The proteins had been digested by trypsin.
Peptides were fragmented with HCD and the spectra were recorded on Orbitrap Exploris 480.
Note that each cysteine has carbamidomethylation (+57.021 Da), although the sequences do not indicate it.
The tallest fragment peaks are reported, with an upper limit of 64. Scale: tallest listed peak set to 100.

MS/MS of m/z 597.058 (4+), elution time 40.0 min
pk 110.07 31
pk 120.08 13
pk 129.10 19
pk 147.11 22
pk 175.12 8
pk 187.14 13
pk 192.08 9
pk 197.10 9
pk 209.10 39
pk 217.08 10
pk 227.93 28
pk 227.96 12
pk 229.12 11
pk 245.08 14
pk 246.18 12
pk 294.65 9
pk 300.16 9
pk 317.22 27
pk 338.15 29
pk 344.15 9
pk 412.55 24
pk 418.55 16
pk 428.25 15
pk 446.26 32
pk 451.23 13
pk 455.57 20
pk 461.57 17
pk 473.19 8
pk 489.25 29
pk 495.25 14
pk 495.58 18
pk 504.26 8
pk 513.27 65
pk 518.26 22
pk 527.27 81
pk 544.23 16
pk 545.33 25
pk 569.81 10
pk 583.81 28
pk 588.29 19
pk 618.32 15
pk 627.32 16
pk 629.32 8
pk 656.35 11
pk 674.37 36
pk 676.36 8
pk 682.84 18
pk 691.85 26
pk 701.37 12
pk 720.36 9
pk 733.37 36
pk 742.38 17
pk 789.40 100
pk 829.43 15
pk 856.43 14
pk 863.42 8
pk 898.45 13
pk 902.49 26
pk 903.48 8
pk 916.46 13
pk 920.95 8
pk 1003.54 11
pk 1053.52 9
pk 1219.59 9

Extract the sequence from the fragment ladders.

Neutral precursor mass: 2384.203 Da, from m/z 597.058 at charge 4+.

Start at 19.018 (water plus a proton) and follow the y series from the C-terminus:
y1 147.11: +128.09 = K
y2 246.18: +99.07 = V
y3 317.22: +71.04 = A
y4 446.26: +129.04 = E
y5 545.33: +99.07 = V
y6 674.37: +129.04 = E
y7 789.40: +115.03 = D
y8 902.49: +113.09 = L/I
y9 1003.54: +101.05 = T
Mass difference, last y ion to MH+: 1381.67 = a stretch of undetermined residues

b series | from N-terminus | start H+ (1.007):
b2 209.10: +208.09 = a gap that may be A + H (this step gives no order)
b3 338.15: +129.05 = E
b4 451.23: +113.08 = L/I
b5 588.29: +137.06 = H
b6 701.37: +113.08 = L/I
b7 829.43: +128.06 = Q
b8 916.46: +87.03 = S
b9 1053.52: +137.06 = H

The complement of y 1003.54 lies 329.16 from b 1053.52: a stretch of undetermined residues

The steps fix [208.09 Da]ELHLQSH[329.16 Da]TLDEVEAVK, where a mass stands for residues that they leave open. Leu and Ile weigh the same, so both are written L.

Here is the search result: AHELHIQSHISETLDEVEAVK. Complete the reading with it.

208.09: AH, 208.096 by calculation
329.16: ISE, 329.159 by calculation
Peptide mass: 2384.197 Da (calculated).

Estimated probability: 0.99
Explained peaks: 147.11 y1 +K, 246.18 y2 +V, 317.22 y3 +A, 446.26 y4 +E, 545.33 y5 +V, 674.37 y6 +E, 789.40 y7 +D, 902.49 y8 +L, 1003.54 y9 +T, 209.10 b2 +AH, 338.15 b3 +E, 451.23 b4 +L, 588.29 b5 +H, 294.65 b5²⁺, 701.37 b6 +I, 829.43 b7 +Q, 916.46 b8 +S, 1053.52 b9 +H, 527.27 b9²⁺, 583.81 b10²⁺ +I, 627.32 b11²⁺ +S, 418.55 b11³⁺, 691.85 b12²⁺ +E, 461.57 b12³⁺, 742.38 b13²⁺ +T, 495.25 b13³⁺, 856.43 b15²⁺ +LD, 920.95 b16²⁺ +E, 129.10 y1-H2O, 428.25 y4-H2O, 898.45 b8-H2O, 518.26 b9-H2O²⁺, 618.32 b11-H2O²⁺, 682.84 b12-H2O²⁺, 733.37 b13-H2O²⁺, 217.08 int(SE), 229.12 int(LD), 245.08 int(DE), 300.16 int(VEA), 344.15 int(DEV), 473.19 int(DEVE), 110.07 imm H, 495.58 b13³⁺+i